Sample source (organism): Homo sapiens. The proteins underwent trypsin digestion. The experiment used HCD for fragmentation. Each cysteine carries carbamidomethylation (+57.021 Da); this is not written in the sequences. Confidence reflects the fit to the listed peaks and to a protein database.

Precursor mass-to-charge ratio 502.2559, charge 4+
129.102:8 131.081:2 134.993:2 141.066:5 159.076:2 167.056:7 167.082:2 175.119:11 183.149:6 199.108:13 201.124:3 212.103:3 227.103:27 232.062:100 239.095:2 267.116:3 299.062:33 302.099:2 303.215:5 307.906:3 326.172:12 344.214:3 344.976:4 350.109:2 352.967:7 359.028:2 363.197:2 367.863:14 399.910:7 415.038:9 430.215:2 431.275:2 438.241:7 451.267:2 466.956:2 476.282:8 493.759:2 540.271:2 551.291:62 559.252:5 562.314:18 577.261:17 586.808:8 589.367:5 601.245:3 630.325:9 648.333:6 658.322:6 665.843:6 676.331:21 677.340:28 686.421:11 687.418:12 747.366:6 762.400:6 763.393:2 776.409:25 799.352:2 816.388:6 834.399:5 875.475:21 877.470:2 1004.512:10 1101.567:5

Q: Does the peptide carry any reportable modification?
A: Nope.

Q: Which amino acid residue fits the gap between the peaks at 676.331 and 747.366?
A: The two peaks differ by 71.035; this matches alanine (A), residue mass 71.037.

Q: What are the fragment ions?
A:
ion	m/z
int(AS-CO)	131.081
int(AS-H2O)	141.066
int(AS)	159.076
y(1)+	175.119
int(PE-CO)	199.108
int(PE)	227.103
int(DEG)	302.099
y(2)+	303.215
int(PEV)	326.172
y(9)+++	367.863
y(3)+	431.275
y(7)++	438.241
y(8)-H2O++	493.759
int(PEVVD)	540.271
y(9)++	551.291
b(5)-H2O+	559.252
y(4)+	562.314
b(5)+	577.261
y(10)++	586.808
y(11)++	630.325
a(6)+	648.333
b(6)-H2O+	658.322
y(12)++	665.843
b(6)+	676.331
y(5)+	677.340
b(7)+	747.366
y(6)+	776.409
b(8)-H2O+	816.388
b(8)+	834.399
y(7)+	875.475
y(8)+	1004.512
y(9)+	1101.567

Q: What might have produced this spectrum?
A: KFDEGVASAPEVVDMQKR (0.99)
Probable second peptide in the scan: EM(ox)KPDPTPLLTSR (3+), giving y(3)+ 363.197, y(4)+ 476.282, y(5)+ 589.367, y(6)+ 686.421